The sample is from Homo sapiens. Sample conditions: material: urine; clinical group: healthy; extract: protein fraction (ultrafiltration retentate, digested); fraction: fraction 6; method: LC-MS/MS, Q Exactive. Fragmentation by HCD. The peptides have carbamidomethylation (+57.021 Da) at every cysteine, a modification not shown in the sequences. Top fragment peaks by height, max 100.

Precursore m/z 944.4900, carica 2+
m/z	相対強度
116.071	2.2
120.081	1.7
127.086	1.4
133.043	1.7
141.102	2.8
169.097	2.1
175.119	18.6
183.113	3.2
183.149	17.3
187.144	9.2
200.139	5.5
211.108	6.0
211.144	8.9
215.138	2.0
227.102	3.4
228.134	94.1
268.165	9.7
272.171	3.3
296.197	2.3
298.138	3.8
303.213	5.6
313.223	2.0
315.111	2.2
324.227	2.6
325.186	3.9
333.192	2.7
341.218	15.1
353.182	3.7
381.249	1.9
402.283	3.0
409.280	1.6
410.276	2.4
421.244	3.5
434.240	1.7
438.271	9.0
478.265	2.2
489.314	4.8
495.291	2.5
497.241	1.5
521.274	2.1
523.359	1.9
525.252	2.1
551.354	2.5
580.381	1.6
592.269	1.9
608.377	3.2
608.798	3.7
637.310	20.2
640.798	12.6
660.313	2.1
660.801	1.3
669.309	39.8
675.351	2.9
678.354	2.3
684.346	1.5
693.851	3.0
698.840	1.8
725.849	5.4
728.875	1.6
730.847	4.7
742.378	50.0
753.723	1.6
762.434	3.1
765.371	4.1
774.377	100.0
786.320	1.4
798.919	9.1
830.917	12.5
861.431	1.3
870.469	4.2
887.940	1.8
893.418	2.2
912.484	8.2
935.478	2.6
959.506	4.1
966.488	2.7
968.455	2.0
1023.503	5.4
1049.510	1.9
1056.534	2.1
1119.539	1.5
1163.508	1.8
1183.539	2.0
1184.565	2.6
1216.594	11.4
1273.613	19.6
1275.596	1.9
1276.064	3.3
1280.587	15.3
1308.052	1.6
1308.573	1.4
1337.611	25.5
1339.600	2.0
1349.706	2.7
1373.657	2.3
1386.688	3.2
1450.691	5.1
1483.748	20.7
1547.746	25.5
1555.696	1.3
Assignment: INIPIGPCGGM[Oxidation]CLSVKR [very likely, 90%]
Molecular formula: C79H138N24O23S3
Error: +6.7 ppm
Share of listed intensity explained: 85%
Bond coverage: 14 of 16
Protein: Frizzled-4 (FZD4, Q9ULV1)
Protein positions: 110-126
Observed mass: 1886.965 Da
Identified fragments: 774.377 (y14++) | 228.134 (b2) | 742.378 (y14-CH4SO++) | 669.309 (y12++) | 1547.746 (y14) | 1337.611 (y12) | 1483.748 (y14-CH4SO) | 637.310 (y12-CH4SO++) | 1273.613 (y12-CH4SO) | 175.119 (y1) | 183.149 (internal-IP-CO) | 1280.587 (y11) | 341.218 (b3) | 640.798 (y11++) | 830.917 (y15++) | 1216.594 (y11-CH4SO) | 268.165 (internal-PIG) | 798.919 (y15-CH4SO++) | 438.271 (b4) | 211.144 (internal-IP) | 912.484 (p-CH4SO++) | 211.108 (b2-NH3) | 303.213 (y2) | 200.139 (a2) | 1023.503 (y9) | 725.849 (y13++) | 1450.691 (y13) | 489.314 (y4) | 765.371 (y14-H2O++) | 959.506 (y9-CH4SO) | 325.186 (internal-NIP) | 608.798 (y11-CH4SO++) | 421.244 (b4-NH3) | 1386.688 (y13-CH4SO) | 608.377 (b6) | 762.434 (y6) | 402.283 (y3) | 693.851 (y13-CH4SO++) | 966.488 (y8) | 935.478 (p-H2O++) | 324.227 (internal-IPI) | 551.354 (b5) | 410.276 (a4) | 315.111 (internal-GPC) | 313.223 (a3) | 1183.539 (y10) | 592.269 (y10++) | 381.249 (internal-IPIG) | 523.359 (a5) | 887.940 (y16++) | 133.043 (imm C(cam)) | 580.381 (a6) | 1119.539 (y10-CH4SO) | 660.801 (y12-NH3++)